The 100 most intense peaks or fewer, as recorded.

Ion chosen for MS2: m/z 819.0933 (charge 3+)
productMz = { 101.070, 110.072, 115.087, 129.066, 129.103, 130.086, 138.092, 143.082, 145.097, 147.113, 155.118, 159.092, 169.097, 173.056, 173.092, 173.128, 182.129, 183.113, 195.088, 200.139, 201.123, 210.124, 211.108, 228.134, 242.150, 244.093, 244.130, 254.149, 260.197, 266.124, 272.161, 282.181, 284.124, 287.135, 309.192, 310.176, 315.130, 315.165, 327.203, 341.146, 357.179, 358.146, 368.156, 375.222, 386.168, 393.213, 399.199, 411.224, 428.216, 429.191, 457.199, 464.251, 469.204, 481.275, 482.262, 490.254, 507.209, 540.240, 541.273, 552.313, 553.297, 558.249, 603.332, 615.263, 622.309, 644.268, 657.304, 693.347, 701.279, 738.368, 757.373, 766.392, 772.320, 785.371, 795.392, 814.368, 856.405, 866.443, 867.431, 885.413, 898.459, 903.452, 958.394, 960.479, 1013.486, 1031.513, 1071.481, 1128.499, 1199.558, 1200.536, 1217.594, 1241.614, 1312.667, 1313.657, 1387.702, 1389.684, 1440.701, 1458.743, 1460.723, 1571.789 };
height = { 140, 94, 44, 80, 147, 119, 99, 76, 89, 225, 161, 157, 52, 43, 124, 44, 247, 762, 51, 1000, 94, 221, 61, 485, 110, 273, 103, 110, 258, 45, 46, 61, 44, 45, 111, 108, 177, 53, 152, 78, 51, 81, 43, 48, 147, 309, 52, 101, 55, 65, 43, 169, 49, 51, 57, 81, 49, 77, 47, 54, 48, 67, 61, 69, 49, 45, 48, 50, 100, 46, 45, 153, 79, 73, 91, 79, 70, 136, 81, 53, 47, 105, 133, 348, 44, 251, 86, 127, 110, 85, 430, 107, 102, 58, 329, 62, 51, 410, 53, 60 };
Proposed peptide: QVVTAAADGAIAGIWAGHYIDDIK, probability 99%
Modifications: none; Elemental formula: C111H171N29O34; Precursor mass error: +1.5 ppm; Precursor neutral mass: 2454.258 Da; Stretches of unproven order: Q1-V2, T4-I11, G13-I14
Assigned peaks:
101.070,a1
110.072,immonium H
115.087,int. AA-CO
129.066,int. GA
129.103,y1-H2O
130.086,y1-NH3
143.082,int. AA
145.097,int. TA-CO
147.113,y1
159.092,immonium W
173.056,int. DG
173.092,int. TA
173.128,int. VT-CO
183.113,int. VT-H2O
195.088,int. GH
200.139,a2
201.123,int. VT
210.124,b2-H2O
211.108,b2-NH3
228.134,b2
242.150,int. GAI
244.093,int. ADG
244.130,int. TAA
254.149,int. VTA-H2O
260.197,y2
266.124,int. AGH
272.161,int. VTA
309.192,b3-H2O
310.176,b3-NH3
315.130,int. AADG
315.165,int. TAAA
327.203,b3
357.179,int. DGAI
375.222,y3
411.224,b4-NH3
429.191,int. AGHY
481.275,b5-H2O
482.262,b5-NH3
490.254,y4
507.209,int. YIDD
552.313,b6-H2O
553.297,b6-NH3
603.332,y5
766.392,y6
795.392,b9-H2O
866.443,b10-H2O
867.431,b10-NH3
903.452,y7
960.479,y8
1031.513,y9
1217.594,y10
1312.667,y11-H2O
1387.702,y12
1458.743,y13

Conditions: The sample: organism: Treponema pedis; material: cell pellet. Cleaved with trypsin. Mass spectrometer: Q Exactive.